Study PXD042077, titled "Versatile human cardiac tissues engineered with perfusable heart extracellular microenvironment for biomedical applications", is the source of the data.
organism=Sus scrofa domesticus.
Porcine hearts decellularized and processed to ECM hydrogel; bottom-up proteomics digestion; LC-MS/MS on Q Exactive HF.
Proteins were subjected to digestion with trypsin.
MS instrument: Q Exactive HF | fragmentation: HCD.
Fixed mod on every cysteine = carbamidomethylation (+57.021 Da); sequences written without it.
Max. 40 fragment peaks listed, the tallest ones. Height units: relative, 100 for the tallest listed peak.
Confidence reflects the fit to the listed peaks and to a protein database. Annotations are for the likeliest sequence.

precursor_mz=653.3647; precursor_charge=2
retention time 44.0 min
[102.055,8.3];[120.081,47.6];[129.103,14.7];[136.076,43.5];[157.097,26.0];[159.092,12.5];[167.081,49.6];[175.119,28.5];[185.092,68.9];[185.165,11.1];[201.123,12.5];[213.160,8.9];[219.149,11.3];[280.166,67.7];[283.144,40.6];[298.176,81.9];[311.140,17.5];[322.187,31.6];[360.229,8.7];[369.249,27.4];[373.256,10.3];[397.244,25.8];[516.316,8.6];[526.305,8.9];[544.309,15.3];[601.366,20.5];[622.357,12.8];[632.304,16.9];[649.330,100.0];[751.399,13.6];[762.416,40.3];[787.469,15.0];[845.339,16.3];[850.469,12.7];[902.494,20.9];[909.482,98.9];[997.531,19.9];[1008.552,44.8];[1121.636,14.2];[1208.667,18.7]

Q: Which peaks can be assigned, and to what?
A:
- y1 +R, 175.119
- y2 +F, 322.187
- y5 +PTE, 649.330
- y6 +I, 762.416
- y7 +F, 909.482
- y8 +V, 1008.552
- y9 +L, 1121.636
- y10 +S, 1208.667
- b2 +PS, 185.092
- b3 +L, 298.176
- b4 +V, 397.244
- b5 +F, 544.309
- y5-NH3, 632.304
- b2-H2O, 167.081
- b3-H2O, 280.166
- b5-H2O, 526.305
- a2, 157.097
- a4, 369.249
- a5, 516.316
- int(LV-CO), 185.165
- int(SL), 201.123
- int(LV), 213.160
- int(LVF), 360.229
- immonium E, 102.055
- immonium F, 120.081

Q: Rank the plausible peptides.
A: PSLVFIPTEFR [high, 99%]

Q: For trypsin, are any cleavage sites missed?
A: No missed cleavages.

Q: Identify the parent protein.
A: Collagen alpha-3(VI) chain (COL6A3, A0A8D0XST9), residues 598 to 608; it is shared, with other genes numbering 97.

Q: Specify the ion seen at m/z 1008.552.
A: Peak m/z 1008.552 -> y8: the last 8 residues (VFIPTEFR), charge 1+.